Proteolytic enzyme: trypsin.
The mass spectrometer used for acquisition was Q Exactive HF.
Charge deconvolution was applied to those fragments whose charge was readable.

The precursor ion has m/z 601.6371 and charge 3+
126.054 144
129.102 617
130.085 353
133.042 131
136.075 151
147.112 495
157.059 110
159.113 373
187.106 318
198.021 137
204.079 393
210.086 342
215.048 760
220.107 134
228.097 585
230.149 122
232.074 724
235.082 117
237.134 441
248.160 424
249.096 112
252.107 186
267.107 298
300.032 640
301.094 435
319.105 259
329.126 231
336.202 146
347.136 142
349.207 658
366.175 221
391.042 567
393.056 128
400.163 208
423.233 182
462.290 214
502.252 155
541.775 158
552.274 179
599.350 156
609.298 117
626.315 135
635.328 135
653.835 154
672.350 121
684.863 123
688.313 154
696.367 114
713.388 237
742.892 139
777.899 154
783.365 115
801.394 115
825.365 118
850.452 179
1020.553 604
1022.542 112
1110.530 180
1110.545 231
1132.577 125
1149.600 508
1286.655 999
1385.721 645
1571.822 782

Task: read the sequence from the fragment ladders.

The precursor appears at m/z 601.6371 with charge 3+; its neutral mass is 1801.889 Da.

With water plus a proton (19.018) as the starting point, the y ladder from the C-terminus reads:
y1 147.112: +128.094 = K
y2 248.160: +101.048 = T
y3 349.207: +101.047 = T
y4 462.290: +113.083 = L/I
y5 599.350: +137.060 = H
y6 713.388: +114.038 = N
y7 850.452: +137.064 = H
y9 1020.553: +170.101 = tentatively A + V, or G + L/I, order unknown
y10 1149.600: +129.047 = E
y11 1286.655: +137.055 = H
y12 1385.721: +99.066 = V
y14 1571.822: +186.101 = tentatively S + V, order unknown
Subtract the last y ion from the whole peptide (MH+): 231.07 = tentatively A + C(+57.02), order unknown

b ions read from the N-terminal end; the starting point is a proton (1.007):
b2 232.074: +231.067 = tentatively A + C(+57.02), order unknown
b3 319.105: +87.031 = S

The complement of y 1385.721 lies 99.08 from b 319.105: V

What the steps support is [gap 231.067]SVVHE[gap 170.101]HNHLTTK; they leave the rest open. Any L could be I.

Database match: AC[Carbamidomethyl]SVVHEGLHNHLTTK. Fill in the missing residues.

- AC[Carbamidomethyl]: calculated 231.068, observed 231.067
- GL: calculated 170.106, observed 170.101
The peptide's calculated mass is 1801.889 Da.

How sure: 99%
Peak identities: y1 147.112 | y2 248.160 | y3 349.207 | y4 462.290 | y5 599.350 | y6 713.388 | y7 850.452 | y9 1020.553 | y10 1149.600 | y11 1286.655 | y12 1385.721 | y13++ 742.892 | y14 1571.822 | b2 232.074 | b3 319.105 | y1-H2O 129.102 | y1-NH3 130.085 | y2-H2O 230.149 | y6-NH3 696.367 | y10-NH3 1132.577 | y14-NH3++ 777.899 | b3-H2O 301.094 | b4-H2O 400.163 | a2 204.079 | internal SV-CO 159.113 | internal SV 187.106 | internal VH 237.134 | internal HE-H2O 249.096 | internal HN 252.107 | internal HE 267.107 | internal C[Carbamidomethyl]SV-H2O 329.126 | internal VVH 336.202 | internal C[Carbamidomethyl]SV 347.136 | internal VHE 366.175 | internal SVVH 423.233 | internal LHNH 502.252 | imm. C(cam) 133.042